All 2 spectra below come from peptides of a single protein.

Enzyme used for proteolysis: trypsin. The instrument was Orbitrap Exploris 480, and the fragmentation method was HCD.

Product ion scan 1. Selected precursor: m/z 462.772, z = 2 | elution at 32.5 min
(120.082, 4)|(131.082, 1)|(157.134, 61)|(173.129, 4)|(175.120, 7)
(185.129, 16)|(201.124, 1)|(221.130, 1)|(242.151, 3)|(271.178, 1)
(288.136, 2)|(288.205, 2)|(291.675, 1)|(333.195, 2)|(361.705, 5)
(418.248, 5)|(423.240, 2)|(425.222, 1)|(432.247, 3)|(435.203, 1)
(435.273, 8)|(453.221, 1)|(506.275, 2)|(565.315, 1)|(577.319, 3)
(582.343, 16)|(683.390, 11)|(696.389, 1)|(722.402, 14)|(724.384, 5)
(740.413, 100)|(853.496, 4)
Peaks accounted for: y1 (175.120), y2 (288.205), y3 (435.273), y4 (582.343), y4++ (291.675), y5 (683.390), y6 (740.413), y7 (853.496), b2 (185.129), b3 (242.151), y2-NH3 (271.178), y3-NH3 (418.248), y4-NH3 (565.315), y5-H2O++ (333.195), y6-H2O (722.402), y6-H2O++ (361.705), a2 (157.134), immonium F (120.082)
Candidate peptides: {"ALGTFFLR": 0.99}

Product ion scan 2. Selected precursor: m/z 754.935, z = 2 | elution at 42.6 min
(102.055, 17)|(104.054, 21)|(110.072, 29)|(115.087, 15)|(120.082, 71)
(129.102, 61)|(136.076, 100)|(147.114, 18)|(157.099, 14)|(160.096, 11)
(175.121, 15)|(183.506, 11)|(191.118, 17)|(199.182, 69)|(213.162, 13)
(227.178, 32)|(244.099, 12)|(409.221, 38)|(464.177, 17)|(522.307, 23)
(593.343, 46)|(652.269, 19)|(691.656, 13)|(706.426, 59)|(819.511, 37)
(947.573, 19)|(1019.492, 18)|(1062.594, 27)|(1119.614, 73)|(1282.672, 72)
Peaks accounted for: y1 (175.121), y3 (409.221), y4 (522.307), y5 (593.343), y6 (706.426), y7 (819.511), y8 (947.573), y9 (1062.594), y10 (1119.614), y11 (1282.672), b2 (227.178), a2 (199.182), internal YGDQ (464.177), immonium Y (136.076)
Candidate peptides: {"LLYGDQLLAIYAR": 0.99}

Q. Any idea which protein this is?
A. Phosphomannomutase (C3Y92_12555, A0A4P6HLJ6, Solidesulfovibrio carbinolicus).

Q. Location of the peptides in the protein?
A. ALGTFFLR (33-40), LLYGDQLLAIYAR (252-264).

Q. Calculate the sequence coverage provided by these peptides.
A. 21 of 454 amino acid residues (5%).